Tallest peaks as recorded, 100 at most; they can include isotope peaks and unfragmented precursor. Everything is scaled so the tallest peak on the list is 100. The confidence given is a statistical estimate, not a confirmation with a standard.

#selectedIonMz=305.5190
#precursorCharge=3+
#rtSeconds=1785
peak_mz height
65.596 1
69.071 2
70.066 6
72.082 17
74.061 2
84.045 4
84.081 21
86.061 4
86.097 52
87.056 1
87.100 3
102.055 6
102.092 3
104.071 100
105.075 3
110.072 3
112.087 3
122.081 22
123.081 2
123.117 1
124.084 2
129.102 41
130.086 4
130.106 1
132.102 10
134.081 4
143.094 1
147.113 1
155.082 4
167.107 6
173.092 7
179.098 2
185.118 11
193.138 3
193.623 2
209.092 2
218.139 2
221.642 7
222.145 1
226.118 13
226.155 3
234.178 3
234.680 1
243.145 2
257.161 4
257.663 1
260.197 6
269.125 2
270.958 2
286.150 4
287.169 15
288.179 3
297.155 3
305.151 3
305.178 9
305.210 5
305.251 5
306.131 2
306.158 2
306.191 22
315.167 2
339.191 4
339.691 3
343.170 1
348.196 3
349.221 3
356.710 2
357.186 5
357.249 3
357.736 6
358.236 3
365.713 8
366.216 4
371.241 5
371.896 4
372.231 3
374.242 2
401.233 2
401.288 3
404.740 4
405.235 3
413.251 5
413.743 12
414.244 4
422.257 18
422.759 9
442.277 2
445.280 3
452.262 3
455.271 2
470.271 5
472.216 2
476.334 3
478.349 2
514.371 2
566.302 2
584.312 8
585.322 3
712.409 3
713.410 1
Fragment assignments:
ion	m/z
y1 +L	132.102
y2 +K	260.197
y3 +N	374.242
y4 +A	445.280
y6++ +RI	357.736
y7++ +E	422.257
b3 +AER	357.186
b3++	179.098
b4 +I	470.271
y6-NH3++	349.221
y7-H2O++	413.251
y7-NH3++	413.743
b4-H2O	452.262
a2	173.092
a4	442.277
internal RIAN	455.271
imm. E-H2O	84.045
imm. K-NH3	84.081
imm. L/I	86.097
imm. N	87.056
imm. E	102.055
imm. R-NH3	112.087
imm. L/I M+1	87.100
y6++ M+1	358.236
y7-NH3++ M+1	414.244
y7++ M+1	422.759
Peptide call: AERIANKL
Est. probability: 99%
PTMs: none | Theoretical neutral mass: 913.5345 Da | Error: +0.7 ppm | Matched intensity: 31% | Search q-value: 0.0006

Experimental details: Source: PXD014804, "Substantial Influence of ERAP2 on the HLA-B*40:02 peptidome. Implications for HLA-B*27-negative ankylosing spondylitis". The sample originates from Homo sapiens. Sample conditions: strain: HMy2.C1R transfected with HLA-B*40:02; material: B lymphoblastoid cells; extract: HLA class I-bound peptides (W6/32 immunoaffinity, acid elution). These are peptides measured without any protease digest. The instrument was Q Exactive, and the fragmentation method was HCD.